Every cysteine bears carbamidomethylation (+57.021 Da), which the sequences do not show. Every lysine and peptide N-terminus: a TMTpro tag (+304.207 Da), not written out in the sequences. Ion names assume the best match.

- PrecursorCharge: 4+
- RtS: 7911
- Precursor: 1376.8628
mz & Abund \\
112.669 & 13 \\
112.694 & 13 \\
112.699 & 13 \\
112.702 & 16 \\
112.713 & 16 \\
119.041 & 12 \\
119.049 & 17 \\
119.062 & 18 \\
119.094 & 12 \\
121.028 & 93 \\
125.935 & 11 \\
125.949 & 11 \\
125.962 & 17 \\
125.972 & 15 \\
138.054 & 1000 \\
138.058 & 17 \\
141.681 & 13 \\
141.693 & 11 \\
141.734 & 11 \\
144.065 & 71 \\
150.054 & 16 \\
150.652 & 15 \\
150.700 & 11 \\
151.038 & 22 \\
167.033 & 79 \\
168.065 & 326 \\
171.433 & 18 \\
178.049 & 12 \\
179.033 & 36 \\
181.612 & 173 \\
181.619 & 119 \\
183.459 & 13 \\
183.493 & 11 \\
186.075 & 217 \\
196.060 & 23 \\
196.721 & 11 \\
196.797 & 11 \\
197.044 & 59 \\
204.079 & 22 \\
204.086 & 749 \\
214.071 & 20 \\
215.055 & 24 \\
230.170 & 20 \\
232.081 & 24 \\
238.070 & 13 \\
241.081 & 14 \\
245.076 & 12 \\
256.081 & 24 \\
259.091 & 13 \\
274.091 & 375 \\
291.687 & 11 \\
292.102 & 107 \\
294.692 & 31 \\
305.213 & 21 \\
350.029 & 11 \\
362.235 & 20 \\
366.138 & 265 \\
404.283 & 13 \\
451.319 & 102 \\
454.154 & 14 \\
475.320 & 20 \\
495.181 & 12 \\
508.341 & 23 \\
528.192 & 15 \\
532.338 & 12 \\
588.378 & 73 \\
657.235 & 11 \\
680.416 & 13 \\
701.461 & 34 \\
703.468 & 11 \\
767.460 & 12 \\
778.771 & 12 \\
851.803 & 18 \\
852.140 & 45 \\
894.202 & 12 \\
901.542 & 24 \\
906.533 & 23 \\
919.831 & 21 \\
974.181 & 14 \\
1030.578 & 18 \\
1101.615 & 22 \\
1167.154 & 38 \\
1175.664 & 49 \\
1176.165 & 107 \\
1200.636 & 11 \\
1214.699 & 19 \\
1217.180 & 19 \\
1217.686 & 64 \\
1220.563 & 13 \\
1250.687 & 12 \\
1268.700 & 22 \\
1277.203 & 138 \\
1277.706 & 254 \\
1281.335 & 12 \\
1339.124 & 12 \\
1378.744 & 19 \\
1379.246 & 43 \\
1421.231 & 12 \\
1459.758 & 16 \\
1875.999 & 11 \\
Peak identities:
| m/z | ion |
|---|---|
| 451.32 | y1 +K |
| 588.38 | y2 +H |
| 294.69 | y2++ |
| 196.80 | y2+++ |
| 701.46 | y3 +I |
| 901.54 | y5 +AE |
| 1030.58 | y6 +E |
| 1101.62 | y7 +A |
| 1214.70 | y8 +L |
| 1876.00 | y14 |
| 362.24 | b1 +G |
| 475.32 | b2 +L |
| 532.34 | b3 +G |
| 906.53 | b6 +FNL |
| 138.05 | oxonium HexNAc fragment |
| 144.07 | oxonium HexNAc fragment |
| 168.07 | oxonium HexNAc-2H2O |
| 186.08 | oxonium HexNAc-H2O |
| 204.09 | oxonium HexNAc |
| 274.09 | oxonium NeuAc-H2O |
| 292.10 | oxonium NeuAc |
| 366.14 | oxonium HexHexNAc |
| 528.19 | oxonium Hex2HexNAc |
| 657.24 | oxonium HexHexNAcNeuAc |
| 851.80 | Y1+++ |
| 1175.66 | Y0++ |
| 1277.20 | Y1++ |
| 1378.74 | Y2++ |
| 1459.76 | Y3++ |
| 305.21 | intact tag |
| 852.14 | Y1+++ isotope |
| 1176.17 | Y0++ isotope |
| 1277.71 | Y1++ isotope |
| 1379.25 | Y2++ isotope |
Hits:
1. GLGFN[Glycan:HexNAc5Hex6NeuAc4]LTELAEAEIHK as its M+2 isotope - fairly high
Modifications: an N-glycan of composition HexNAc5Hex6NeuAc4 on N5 | Chemical formula: C214[13C]14H367N31[15N]4O118 | Monoisotopic mass: 5501.4144 Da | Share of listed intensity explained: 74% | Protein: Alpha-1-antiproteinase (SERPINA1, P34955) | Location: 101-116 | Taxon: Bos taurus | Precursor neutral mass: 5503.422 Da (M+2 peak)

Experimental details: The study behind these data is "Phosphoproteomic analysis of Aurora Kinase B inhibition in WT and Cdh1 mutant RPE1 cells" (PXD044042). Taxon: Homo sapiens. Recorded for this sample: strain: RPE1; material: cells; tmt mix: wild type and Cdh1 mutant, barasertib and untreated. Peptides were generated by digestion with trypsin. Peptides were fragmented with HCD and the spectra were recorded on Orbitrap Eclipse.